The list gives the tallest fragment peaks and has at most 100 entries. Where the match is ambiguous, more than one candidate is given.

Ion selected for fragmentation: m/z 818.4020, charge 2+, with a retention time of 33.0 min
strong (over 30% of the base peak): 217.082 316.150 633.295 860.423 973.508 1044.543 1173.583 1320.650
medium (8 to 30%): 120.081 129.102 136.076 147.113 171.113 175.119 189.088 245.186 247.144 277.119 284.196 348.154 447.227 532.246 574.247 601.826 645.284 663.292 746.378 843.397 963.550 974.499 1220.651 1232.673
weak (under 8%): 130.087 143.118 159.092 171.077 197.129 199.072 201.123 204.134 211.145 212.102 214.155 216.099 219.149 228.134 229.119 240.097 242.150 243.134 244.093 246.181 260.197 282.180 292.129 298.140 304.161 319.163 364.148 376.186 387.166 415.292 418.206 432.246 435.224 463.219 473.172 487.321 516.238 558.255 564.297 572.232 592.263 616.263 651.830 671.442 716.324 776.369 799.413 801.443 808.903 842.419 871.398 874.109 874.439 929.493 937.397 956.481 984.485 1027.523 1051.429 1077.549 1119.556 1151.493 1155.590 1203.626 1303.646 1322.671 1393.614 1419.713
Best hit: SEVFEAINITNNER
Confidence: very high, 99%
Theoretical neutral mass: 1634.7900 Da
Mass error: -0.3 ppm
Bond coverage: 12 of 13
Protein match: Casein kinase II subunit alpha' (CSNK2A2, P19784)
Residues: 52-65
Taxon: Homo sapiens
Observed mass: 1634.789 Da
Order taken from the database: S1-E2
Peak annotations: 860.42 = y(7), 217.08 = b(2), 1044.54 = y(9), 633.30 = y(5), 973.51 = y(8), 316.15 = b(3), 1173.58 = y(10), 1320.65 = y(11), 746.38 = y(6), 120.08 = immonium F, 277.12 = internal-FE, 348.15 = internal-FEA, 189.09 = a(2), 175.12 = y(1), 532.25 = y(4), 663.29 = b(6), 574.25 = b(5)-H2O, 843.40 = y(7)-NH3, 645.28 = b(6)-H2O, 447.23 = internal-VFEA, 247.14 = internal-VF, 376.19 = internal-EVF, 463.22 = b(4), 219.15 = internal-VF-CO, 1303.65 = y(11)-NH3, 1419.71 = y(12), 956.48 = y(8)-NH3, 418.21 = y(3), 228.13 = internal-IN, 201.12 = internal-EV-CO, 592.26 = b(5), 1155.59 = y(10)-H2O, 1027.52 = y(9)-NH3, 199.07 = b(2)-H2O, 216.10 = internal-TN, 298.14 = b(3)-H2O, 304.16 = y(2), 229.12 = internal-EV, 244.09 = internal-NE, 842.42 = y(7)-H2O, 435.22 = a(4), 616.26 = y(5)-NH3, 651.83 = y(11)-H2O++

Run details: This sample is of Homo sapiens origin. Sample conditions: run type: fraction series; strain: Hep3B; material: cells; health: hepatocellular carcinoma; method: Q Exactive, data-dependent LC-MS/MS; fraction: fraction 3. Precursor fragmentation: HCD.